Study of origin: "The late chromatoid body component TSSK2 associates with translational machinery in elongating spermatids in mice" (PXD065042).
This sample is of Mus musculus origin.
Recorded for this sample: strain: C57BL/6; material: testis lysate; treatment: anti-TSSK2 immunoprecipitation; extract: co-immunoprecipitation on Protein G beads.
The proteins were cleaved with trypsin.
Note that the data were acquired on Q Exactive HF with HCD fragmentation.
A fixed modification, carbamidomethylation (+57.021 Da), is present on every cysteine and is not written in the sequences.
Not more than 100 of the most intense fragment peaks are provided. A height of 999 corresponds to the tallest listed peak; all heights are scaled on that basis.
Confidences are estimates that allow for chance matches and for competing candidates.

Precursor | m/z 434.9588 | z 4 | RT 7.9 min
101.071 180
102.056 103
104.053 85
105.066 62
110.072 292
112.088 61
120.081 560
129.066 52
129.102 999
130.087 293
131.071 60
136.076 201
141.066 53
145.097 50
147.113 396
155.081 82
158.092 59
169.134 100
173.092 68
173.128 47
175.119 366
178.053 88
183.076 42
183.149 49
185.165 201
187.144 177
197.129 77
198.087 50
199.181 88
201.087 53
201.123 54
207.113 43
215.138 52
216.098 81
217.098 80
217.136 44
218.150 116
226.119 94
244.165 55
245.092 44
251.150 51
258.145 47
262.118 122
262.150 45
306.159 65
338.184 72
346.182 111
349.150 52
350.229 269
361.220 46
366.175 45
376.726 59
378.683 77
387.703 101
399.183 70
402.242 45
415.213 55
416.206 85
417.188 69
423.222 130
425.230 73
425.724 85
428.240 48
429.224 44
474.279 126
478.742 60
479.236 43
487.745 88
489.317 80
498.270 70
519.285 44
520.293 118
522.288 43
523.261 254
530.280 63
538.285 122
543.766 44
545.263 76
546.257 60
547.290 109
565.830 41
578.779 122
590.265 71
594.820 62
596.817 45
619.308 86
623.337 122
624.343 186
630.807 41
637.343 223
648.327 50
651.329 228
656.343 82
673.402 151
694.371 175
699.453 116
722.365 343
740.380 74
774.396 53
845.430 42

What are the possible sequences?
FNSQSQAEAHYKGNR, high

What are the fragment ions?
101.071 = immonium Q, 102.056 = immonium E, 110.072 = immonium H, 112.088 = immonium R-NH3, 120.081 = immonium F, 136.076 = immonium Y, 158.092 = y1-NH3, 175.119 = y1, 245.092 = b2-NH3, 262.118 = b2, 346.182 = y3, 349.150 = b3, 387.703 = y6^2+, 423.222 = y7^2+, 429.224 = internal HYK, 474.279 = y4, 478.742 = y8-H2O^2+, 487.745 = y8^2+, 523.261 = y9^2+, 578.779 = y10-NH3^2+, 630.807 = y11^2+, 637.343 = y5, 774.396 = y6, 845.430 = y7

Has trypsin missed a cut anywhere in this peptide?
Yes: after K12 (1 in all).

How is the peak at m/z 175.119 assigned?
Ion y1 is the peak at m/z 175.119: the last residue (R), charge 1+.

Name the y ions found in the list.
y1, y3, y4, y5, y6, y7, y8, y9 and y11.

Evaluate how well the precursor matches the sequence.
The calculated m/z is 434.9579, so the error is +2.0 ppm.